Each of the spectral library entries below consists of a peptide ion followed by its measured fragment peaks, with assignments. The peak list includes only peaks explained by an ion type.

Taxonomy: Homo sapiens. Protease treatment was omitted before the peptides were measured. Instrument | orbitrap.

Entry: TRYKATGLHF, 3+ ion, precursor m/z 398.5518
84.082,242(immonium K-NH3) 86.097,999(immonium L/I)
110.072,373(immonium H) 120.081,879(immonium F)
136.076,218(immonium Y) 166.087,229(y1+)
258.156,62(b2+) 303.146,139(y2+)
392.547,91(p-H2O+++) 421.220,38(b3+)
473.251,61(y4+) 549.315,106(b4+)
574.302,97(y5+) 602.340,128(b5-H2O+)
620.352,144(b5+) 645.338,41(y6+)
1000.569,302(a9+) 1010.555,116(b9-H2O+)
1028.563,95(b9+)
Confidence in the match: very strong, 99%

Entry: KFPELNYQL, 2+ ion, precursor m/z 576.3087
84.045,201(immonium E-H2O) 84.081,162(immonium K-NH3)
86.097,694(immonium L/I) 87.056,39(immonium N)
102.055,59(immonium E) 120.081,322(immonium F)
132.102,369(y1+) 136.076,999(immonium Y)
227.102,96(internal PE) 242.150,199(y2-H2O+)
243.134,275(y2-NH3+) 260.160,111(y2+)
276.171,149(b2+) 278.114,53(internal NY)
292.128,147(internal YQ) 340.186,118(internal PEL)
365.200,44(b6++) 406.171,41(internal NYQ)
406.198,68(y3-NH3+) 454.229,163(internal PELN)
502.264,99(b4+) 615.350,97(b5+)
617.292,147(internal PELNY) 712.365,336(b6-NH3+)
729.392,491(b6+) 745.351,63(internal PELNYQ)
875.436,84(b7-NH3+) 892.450,232(b7+)
1003.488,45(b8-NH3+) 1020.511,149(b8+)
Confidence in the match: very strong, 99%

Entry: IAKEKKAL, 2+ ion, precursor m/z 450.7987
84.045,50(immonium E-H2O) 84.081,256(immonium K-NH3)
86.097,535(immonium L/I) 132.102,94(y1+)
157.134,140(a2+) 185.129,115(b2+)
203.139,98(y2+) 349.733,46(b6++)
386.240,71(internal KEK) 459.330,55(y4+)
514.333,52(internal KEKK) 570.361,83(b5+)
588.372,152(y5+) 698.459,75(b6+)
699.440,97(y6-NH3+) 716.463,791(y6+)
787.502,999(y7+)
Confidence in the match: very strong, 99%

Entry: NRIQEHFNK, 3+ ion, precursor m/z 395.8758
84.045,398(immonium E-H2O) 84.082,785(immonium K-NH3)
86.097,756(immonium L/I) 101.072,245(immonium Q)
102.056,158(immonium E) 110.072,749(immonium H)
120.081,369(immonium F) 129.103,661(y1-H2O+)
130.087,167(y1-NH3+) 147.113,143(y1+)
254.125,127(b2-NH3+) 271.152,199(b2+)
389.702,257(b6++) 390.202,293(p-NH3+++)
408.224,154(y3+) 512.296,160(b4+)
545.282,143(y4+) 613.342,151(a5+)
641.338,346(b5+) 778.396,144(b6+)
1185.612,999(p+)
Confidence in the match: very strong, 99%